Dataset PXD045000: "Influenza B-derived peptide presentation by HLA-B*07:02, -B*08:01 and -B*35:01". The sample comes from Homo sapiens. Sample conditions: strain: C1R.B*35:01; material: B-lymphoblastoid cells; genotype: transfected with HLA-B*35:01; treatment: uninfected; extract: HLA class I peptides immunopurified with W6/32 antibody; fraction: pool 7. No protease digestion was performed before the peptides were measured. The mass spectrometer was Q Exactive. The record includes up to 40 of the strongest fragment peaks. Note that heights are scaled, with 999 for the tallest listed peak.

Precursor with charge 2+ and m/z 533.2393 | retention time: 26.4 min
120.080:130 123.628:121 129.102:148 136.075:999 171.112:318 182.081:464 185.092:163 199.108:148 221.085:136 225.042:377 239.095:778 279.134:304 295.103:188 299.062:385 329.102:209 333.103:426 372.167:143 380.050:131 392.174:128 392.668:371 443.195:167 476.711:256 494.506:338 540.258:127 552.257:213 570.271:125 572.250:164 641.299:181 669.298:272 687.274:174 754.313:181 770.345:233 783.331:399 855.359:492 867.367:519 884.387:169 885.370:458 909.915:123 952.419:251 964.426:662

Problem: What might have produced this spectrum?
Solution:
1. TPAYHAENY (prob. 99%)

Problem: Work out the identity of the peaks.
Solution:
imm Y 136.075
a2 171.112
y1 182.081
b2 199.108
AYH internal 372.167
PAYHA internal 540.258
b5-H2O 552.257
b5 570.271
b6 641.299
PAYHAE internal 669.298
b7 770.345
y7 867.367
b8 884.387
y8 964.426